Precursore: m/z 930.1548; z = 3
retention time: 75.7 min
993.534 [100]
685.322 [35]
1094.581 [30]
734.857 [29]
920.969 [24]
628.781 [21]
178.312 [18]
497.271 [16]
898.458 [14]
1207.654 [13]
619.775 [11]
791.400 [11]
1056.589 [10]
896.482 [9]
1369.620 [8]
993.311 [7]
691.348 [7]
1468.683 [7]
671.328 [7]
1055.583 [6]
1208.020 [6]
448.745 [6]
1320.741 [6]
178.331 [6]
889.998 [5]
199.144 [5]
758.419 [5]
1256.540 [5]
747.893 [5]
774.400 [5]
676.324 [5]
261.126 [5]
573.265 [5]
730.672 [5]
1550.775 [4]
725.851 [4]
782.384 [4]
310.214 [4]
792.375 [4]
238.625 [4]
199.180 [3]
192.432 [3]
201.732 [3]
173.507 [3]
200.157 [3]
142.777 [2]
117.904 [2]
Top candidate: SPSSPHYSPSTQIVLITPPPVDAEIR (prob. 90%)
Modifications: none; Monoisotopic mass: 2787.4443 Da; Precursor error: -0.6 ppm; Share of listed intensity explained: 65%; Bonds covered: 7 of 25; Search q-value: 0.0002; Precursor neutral mass: 2787.443 Da
What each peak is:
* 896.482 = y8+
* 448.745 = y8++
* 993.534 = y9+
* 497.271 = y9++
* 1094.581 = y10+
* 1207.654 = y11+
* 1320.741 = y12+
* 1256.540 = b12+
* 628.781 = b12++
* 1369.620 = b13+
* 685.322 = b13++
* 734.857 = b14++
* 791.400 = b15++
* 898.458 = b17++
* 619.775 = b12-H2O++
* 676.324 = b13-H2O++
* 725.851 = b14-H2O++
* 782.384 = b15-H2O++

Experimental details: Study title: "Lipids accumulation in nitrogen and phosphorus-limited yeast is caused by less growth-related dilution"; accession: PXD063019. Species listed for the study: Yarrowia lipolytica and Rhodotorula toruloides. Sample conditions: strain: IFO0880; material: cells; method: label-free data-dependent acquisition, Orbitrap Fusion Lumos. The protease here was trypsin. Fragmentation = HCD.